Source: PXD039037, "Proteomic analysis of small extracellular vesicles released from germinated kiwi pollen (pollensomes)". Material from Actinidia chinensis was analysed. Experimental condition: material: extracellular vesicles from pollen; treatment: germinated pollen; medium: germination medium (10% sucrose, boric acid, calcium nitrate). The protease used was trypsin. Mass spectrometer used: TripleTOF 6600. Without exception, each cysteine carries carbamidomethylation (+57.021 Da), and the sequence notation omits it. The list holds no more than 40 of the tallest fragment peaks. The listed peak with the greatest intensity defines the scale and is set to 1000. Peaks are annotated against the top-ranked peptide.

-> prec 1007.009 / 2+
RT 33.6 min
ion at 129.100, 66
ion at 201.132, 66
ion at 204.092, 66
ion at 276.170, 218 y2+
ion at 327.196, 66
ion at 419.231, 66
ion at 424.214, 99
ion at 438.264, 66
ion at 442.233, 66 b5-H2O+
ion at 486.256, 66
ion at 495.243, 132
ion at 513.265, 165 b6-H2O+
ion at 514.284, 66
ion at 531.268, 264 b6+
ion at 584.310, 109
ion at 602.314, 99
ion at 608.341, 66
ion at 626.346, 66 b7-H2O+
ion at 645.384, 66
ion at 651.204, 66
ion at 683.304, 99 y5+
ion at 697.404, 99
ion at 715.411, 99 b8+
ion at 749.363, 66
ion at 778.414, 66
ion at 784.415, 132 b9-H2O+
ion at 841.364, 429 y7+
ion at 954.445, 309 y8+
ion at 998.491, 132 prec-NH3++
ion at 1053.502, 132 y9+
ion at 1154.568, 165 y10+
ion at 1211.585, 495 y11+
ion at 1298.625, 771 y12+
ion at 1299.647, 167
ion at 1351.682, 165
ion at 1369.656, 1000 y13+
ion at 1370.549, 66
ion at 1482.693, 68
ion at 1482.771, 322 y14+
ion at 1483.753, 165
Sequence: LSTASAIASGTVLGTYEDTR
Estimated confidence: confident, 99%
Calculated mass: 2012.0062 Da | Backbone bonds with an ion: 10 of 19 | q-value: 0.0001 | Precursor neutral mass: 2012.003 Da